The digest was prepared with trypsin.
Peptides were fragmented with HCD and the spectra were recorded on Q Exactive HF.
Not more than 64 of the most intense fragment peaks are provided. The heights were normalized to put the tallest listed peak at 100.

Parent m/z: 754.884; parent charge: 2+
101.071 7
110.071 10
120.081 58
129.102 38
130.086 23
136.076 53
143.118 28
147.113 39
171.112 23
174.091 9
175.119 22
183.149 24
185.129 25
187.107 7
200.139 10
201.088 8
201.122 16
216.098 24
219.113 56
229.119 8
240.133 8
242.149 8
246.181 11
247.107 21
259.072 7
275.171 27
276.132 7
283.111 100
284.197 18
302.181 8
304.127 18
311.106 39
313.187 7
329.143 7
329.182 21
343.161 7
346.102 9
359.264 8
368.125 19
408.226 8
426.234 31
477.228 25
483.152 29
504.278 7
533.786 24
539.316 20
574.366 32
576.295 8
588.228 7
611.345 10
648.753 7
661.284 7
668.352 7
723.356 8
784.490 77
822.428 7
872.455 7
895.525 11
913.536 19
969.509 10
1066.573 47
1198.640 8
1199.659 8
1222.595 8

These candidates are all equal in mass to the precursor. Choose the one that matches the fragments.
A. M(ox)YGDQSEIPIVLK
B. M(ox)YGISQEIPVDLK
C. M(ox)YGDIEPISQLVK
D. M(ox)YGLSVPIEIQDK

Chosen: C (M(ox)YGDIEPISQLVK). The b and y ions that match come to 5 for A, 3 for B, 8 for C and 3 for D.

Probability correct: 99%
Identified fragments:
m/z 101.071: Q immonium
m/z 129.102: y1-H2O
m/z 130.086: y1-NH3
m/z 136.076: Y immonium
m/z 147.113: y1
m/z 246.181: y2
m/z 247.107: b2-CH4SO
m/z 283.111: a2
m/z 304.127: b3-CH4SO
m/z 311.106: b2
m/z 329.182: int. ISQ
m/z 359.264: y3
m/z 368.125: b3
m/z 426.234: int. PISQ
m/z 483.152: b4
m/z 539.316: int. PISQL
m/z 661.284: b6-CH4SO
m/z 784.490: y7
m/z 895.525: y8-H2O
m/z 913.536: y8